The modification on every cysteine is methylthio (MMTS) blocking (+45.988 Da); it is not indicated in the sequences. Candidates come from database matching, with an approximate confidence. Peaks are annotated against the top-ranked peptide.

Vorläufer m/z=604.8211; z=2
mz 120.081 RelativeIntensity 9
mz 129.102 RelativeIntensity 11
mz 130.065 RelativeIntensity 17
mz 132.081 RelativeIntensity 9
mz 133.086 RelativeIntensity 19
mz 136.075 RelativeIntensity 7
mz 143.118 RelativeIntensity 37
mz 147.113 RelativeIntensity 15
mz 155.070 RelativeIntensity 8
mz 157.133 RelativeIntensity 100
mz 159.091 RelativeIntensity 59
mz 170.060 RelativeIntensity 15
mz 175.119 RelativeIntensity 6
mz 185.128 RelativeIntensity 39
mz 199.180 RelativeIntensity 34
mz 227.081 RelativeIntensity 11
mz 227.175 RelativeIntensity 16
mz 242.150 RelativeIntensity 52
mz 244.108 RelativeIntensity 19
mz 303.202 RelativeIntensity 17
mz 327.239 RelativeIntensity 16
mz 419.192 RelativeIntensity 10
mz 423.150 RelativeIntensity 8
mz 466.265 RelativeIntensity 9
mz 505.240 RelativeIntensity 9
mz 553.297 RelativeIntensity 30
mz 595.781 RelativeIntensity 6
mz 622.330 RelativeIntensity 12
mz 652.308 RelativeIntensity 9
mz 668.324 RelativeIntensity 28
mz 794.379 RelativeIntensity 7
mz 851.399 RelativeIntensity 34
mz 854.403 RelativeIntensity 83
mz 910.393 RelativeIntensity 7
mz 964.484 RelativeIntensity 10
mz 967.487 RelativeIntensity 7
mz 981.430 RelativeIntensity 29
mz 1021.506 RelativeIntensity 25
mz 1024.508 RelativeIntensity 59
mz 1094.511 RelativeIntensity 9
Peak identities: 147.113 [y1 +K], 303.202 [y3 +GV], 466.265 [y4 +Y], 553.297 [y5 +S], 668.324 [y6 +D], 854.403 [y7 +W], 967.487 [y8 +I], 1024.508 [y9 +G], 185.128 [b2 +AL], 242.150 [b3 +G], 129.102 [y1-H2O], 419.192 [y7-NH3²⁺], 157.133 [a2], 423.150 [internal-DSYG], 136.075 [Y immonium], 159.091 [W immonium]
ID: ALGIWDSYGVK
Chance of being right: 0.90
Also possible: none close
PTMs: none | Precursor error: +3.2 ppm | Cleavages seen: 8 of 10 | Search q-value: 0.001 | Order not fixed by the main ion series: A1-L2, G9-V10

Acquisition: Organism of origin: Marchantia polymorpha. The digest was prepared with trypsin. Fragmentation was carried out by HCD, with Orbitrap Exploris 480 as the instrument.